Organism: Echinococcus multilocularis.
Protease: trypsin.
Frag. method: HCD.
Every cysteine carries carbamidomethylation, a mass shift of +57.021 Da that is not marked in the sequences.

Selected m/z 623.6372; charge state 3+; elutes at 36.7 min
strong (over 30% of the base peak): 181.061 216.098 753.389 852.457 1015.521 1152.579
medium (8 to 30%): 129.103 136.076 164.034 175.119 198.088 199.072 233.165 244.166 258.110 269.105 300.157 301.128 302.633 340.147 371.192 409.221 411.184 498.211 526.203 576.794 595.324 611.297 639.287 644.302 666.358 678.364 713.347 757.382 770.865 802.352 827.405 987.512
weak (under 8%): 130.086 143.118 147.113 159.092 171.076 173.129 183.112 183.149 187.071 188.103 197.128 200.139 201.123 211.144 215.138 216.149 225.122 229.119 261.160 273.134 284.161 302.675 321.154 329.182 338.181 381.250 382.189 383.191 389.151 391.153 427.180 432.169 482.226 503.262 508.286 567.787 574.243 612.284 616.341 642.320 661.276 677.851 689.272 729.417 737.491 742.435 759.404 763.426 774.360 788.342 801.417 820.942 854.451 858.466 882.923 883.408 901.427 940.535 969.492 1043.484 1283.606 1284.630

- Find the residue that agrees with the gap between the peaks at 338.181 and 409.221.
  A residue mass of 71.037, that of alanine (A), matches the observed gap of 71.040.

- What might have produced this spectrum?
    SQLDAAMHYVSASVAYR - high

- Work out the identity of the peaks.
  136.076 is immonium Y, 175.119 is y1+, 187.071 is int DA, 188.103 is a2+, 198.088 is b2-H2O+, 199.072 is b2-NH3+, 201.123 is int LD-CO, 216.098 is b2+, 229.119 is int LD, 258.110 is int DAA, 269.105 is int MH, 273.134 is int HY-CO, 300.157 is int LDA, 301.128 is int HY, 321.154 is y2-NH3+, 329.182 is b3+, 338.181 is y2+, 340.147 is int AMH, 371.192 is int LDAA, 389.151 is int DAAM, 409.221 is y3+, 411.184 is int AAMH, 427.180 is b4-NH3+, 432.169 is int MHY, 508.286 is y4+, 567.787 is y10-H2O++, 576.794 is y10++, 595.324 is y5+, 642.320 is y11++, 666.358 is y6+, 713.347 is y13++, 753.389 is y7+, 770.865 is y14++, 827.405 is y15++, 852.457 is y8+, 882.923 is y16-NH3++, 1015.521 is y9+, 1152.579 is y10+

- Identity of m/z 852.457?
  m/z 852.457 is due to y8+, that is, the last 8 residues (VSASVAYR), charge 1+.

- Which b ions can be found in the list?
  b2 and b3.

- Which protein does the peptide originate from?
  N ethylmaleimide sensitive factor attachment (EmuJ_000906800, A0A068YA79), residues 74 to 90.